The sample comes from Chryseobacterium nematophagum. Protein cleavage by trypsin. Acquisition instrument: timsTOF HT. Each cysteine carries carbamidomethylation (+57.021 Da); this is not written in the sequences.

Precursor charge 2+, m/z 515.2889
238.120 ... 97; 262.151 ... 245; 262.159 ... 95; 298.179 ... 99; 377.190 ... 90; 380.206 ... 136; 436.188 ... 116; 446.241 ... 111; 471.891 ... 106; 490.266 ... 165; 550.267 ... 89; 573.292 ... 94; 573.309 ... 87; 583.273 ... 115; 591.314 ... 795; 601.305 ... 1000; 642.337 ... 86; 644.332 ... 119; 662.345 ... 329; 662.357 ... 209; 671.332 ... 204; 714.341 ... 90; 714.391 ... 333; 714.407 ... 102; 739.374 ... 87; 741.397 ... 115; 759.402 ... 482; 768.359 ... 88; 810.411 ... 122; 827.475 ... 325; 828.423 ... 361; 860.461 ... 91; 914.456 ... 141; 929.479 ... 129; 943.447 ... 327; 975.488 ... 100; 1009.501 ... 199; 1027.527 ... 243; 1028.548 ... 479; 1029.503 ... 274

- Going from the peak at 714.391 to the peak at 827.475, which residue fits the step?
  A gap of 113.084 fits leucine or isoleucine (L/I), residue mass 113.084.

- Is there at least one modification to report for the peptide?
  No, nothing to report.

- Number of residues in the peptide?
  The peptide has 9 residues.

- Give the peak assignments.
  y5 601.305, y6 714.391, y7 827.475, y2 262.151, b3-H2O 298.179

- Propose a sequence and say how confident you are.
  TTILPNQSR (confident, 99%)

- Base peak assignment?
  The signal at m/z 601.305 corresponds to y5, namely the last 5 residues (PNQSR), charge 1+.

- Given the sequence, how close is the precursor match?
  From the calculated m/z, 515.2880, an error of +1.7 ppm follows.

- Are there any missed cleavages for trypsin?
  There are none.

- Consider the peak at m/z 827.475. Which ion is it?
  The ion y7 gives the peak at m/z 827.475; it corresponds to the last 7 residues (ILPNQSR), charge 1+.